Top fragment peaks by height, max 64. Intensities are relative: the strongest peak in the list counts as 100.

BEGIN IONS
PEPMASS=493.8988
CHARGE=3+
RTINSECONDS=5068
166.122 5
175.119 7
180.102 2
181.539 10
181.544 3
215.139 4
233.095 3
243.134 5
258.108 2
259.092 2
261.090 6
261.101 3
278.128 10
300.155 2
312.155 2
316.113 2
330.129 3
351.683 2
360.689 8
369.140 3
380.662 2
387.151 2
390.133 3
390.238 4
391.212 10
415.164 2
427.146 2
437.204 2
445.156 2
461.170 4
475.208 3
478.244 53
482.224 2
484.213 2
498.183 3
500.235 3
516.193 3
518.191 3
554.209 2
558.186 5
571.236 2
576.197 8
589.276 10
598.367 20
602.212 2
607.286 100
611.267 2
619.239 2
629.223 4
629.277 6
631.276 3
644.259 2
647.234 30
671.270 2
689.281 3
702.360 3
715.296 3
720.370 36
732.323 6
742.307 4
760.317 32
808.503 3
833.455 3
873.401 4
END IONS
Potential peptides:
1. MEEADALIESLCR | secure
Monoisotopic mass: 1478.6745 Da | Cleavages seen: 11 of 12
Interpreted peaks: 175.12 -> y1+; 215.14 -> IE-CO internal; 233.10 -> a2+; 243.13 -> IE internal; 258.11 -> ADA internal; 259.09 -> EE internal; 261.09 -> b2+; 261.10 -> y2-NH3+; 278.13 -> y2+; 300.16 -> DAL internal; 316.11 -> EAD internal; 330.13 -> EEA internal; 351.68 -> y6-H2O++; 360.69 -> y6++; 387.15 -> EADA internal; 390.13 -> b3+; 391.21 -> y3+; 445.16 -> EEAD internal; 461.17 -> b4+; 478.24 -> y4+; 558.19 -> b5-H2O+; 576.20 -> b5+; 589.28 -> y5-H2O+; 607.29 -> y5+; 619.24 -> a6+; 629.22 -> b6-H2O+; 647.23 -> b6+; 702.36 -> y6-H2O+; 720.37 -> y6+; 732.32 -> a7+; 742.31 -> b7-H2O+; 760.32 -> b7+; 833.46 -> y7+; 873.40 -> b8+

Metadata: Sample organism: Homo sapiens. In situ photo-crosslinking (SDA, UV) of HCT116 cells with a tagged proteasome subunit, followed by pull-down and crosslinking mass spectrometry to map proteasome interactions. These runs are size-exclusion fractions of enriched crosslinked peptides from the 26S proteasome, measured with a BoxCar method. Recorded for this sample: treatment: in situ SDA crosslinking with UV; fraction: SEC fraction 9. enzyme=trypsin. What were the spectra measured on? Orbitrap Eclipse.